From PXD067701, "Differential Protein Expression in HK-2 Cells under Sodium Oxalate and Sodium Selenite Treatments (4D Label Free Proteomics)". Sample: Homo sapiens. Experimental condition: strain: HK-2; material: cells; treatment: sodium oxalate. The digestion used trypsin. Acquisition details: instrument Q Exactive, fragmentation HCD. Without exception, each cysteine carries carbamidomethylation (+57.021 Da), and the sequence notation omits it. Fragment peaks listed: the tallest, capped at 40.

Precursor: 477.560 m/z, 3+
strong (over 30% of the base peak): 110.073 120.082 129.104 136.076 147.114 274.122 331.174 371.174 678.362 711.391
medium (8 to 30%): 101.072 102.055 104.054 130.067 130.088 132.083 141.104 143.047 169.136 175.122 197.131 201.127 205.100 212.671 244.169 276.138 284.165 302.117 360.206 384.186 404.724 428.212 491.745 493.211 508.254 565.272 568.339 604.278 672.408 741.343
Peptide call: DWFGALHEDANR - 99%
Molecular formula: C63H87N19O20
Calculated monoisotopic mass: 1429.6375 Da
Share of listed intensity explained: 40%
Protein: Testican-1 (SPOCK1, Q08629)
Position in protein: 212-223
Species: Homo sapiens
Order not fixed by the main ion series: D1-W2, G4-L6, E8-D9, A10-N11
Peak identities: E immonium at 102.055; H immonium at 110.073; F immonium at 120.082; y1 at 175.122; a2 at 274.122; internal-FGA at 276.138; b2 at 302.117; y3 at 360.206; y6^2+ at 371.174; y9^2+ at 491.745; y10^2+ at 565.272; y5 at 604.278; y6 at 741.343